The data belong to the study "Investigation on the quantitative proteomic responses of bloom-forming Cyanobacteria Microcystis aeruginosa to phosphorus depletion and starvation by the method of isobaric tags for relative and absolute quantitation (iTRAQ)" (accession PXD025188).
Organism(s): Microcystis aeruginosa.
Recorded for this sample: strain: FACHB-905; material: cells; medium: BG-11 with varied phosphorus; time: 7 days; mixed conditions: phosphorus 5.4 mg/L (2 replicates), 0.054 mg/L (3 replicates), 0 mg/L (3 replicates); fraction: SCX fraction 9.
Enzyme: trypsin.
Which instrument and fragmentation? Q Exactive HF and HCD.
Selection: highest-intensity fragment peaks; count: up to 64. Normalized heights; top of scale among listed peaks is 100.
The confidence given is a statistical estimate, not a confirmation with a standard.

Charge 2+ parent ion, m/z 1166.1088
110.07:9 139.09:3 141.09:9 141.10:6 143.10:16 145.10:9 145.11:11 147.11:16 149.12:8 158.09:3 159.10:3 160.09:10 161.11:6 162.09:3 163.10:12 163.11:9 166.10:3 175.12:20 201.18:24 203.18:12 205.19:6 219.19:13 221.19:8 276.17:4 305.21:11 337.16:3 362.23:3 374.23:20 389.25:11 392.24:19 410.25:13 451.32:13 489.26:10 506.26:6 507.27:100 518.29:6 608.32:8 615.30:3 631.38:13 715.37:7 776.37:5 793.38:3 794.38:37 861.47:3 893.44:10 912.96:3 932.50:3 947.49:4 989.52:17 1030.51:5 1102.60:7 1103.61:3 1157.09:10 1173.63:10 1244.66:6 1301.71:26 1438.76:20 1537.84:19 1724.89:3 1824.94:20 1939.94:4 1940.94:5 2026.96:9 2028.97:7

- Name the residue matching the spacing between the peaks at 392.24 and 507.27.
  Gap of 115.03 observed, consistent with residue mass 115.03 for asparagine (N) with deamidation.

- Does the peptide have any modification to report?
  Yes, specifically an iTRAQ 8-plex tag on the N-terminus and deamidation on N2.

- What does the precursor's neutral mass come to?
  The expression (m/z − 1.00728) × 2 evaluates to 2330.203 Da.

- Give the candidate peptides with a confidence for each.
  [iTRAQ8plex]-SN[Deamidated]TADVHGAALGATEIELTR [firm]

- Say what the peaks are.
  imm(H)	110.07
y1-NH3	158.09
y1	175.12
y2	276.17
HGAA internal	337.16
y3	389.25
b1	392.24
b2-H2O	489.26
b2	507.27
y4	518.29
b3	608.32
b10 2+	615.30
y5	631.38
b5-H2O	776.37
b5	794.38
y7	861.47
b6	893.44
y18 2+	912.96
y8	932.50
y9	989.52
b7	1030.51
y10	1102.60
parent-H2O 2+	1157.09
y11	1173.63
y12	1244.66
y13	1301.71
y14	1438.76
y15	1537.84
y18	1824.94
y19	1939.94
y19 13C	1940.94